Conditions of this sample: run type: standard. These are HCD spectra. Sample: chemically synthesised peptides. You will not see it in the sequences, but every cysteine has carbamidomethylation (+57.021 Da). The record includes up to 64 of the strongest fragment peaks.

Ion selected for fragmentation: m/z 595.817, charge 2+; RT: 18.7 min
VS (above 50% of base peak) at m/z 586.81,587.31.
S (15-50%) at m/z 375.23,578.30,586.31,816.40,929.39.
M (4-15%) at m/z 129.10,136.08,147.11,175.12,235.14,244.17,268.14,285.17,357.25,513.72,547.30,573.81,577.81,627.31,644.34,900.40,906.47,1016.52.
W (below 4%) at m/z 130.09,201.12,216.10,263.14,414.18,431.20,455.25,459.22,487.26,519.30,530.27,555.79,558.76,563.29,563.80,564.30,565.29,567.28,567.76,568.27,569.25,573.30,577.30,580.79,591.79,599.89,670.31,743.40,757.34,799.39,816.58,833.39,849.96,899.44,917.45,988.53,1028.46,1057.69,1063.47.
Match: QRYVPGDTVR 99%
Share of listed intensity explained: 68%; Cleavages seen: 6 of 9; Observed mass: 1189.619 Da; Stretches of unproven order: Q1-R2, P5-D7
Matched peaks: 175.12: y1, 375.23: y3, 644.34: y6, 743.40: y7, 906.47: y8, 285.17: b2, 547.30: b4, 816.40: b7, 917.45: b8, 459.22: b8^2, 1016.52: b9, 268.14: b2-NH3, 431.20: b3-NH3, 530.27: b4-NH3, 899.44: b8-H2O, 519.30: a4, 988.53: a9, 586.81: parent-H2O^2, 587.31: parent-NH3^2, 201.12: internal TV, 235.14: internal YV-CO, 263.14: internal YV, 136.08: Y immonium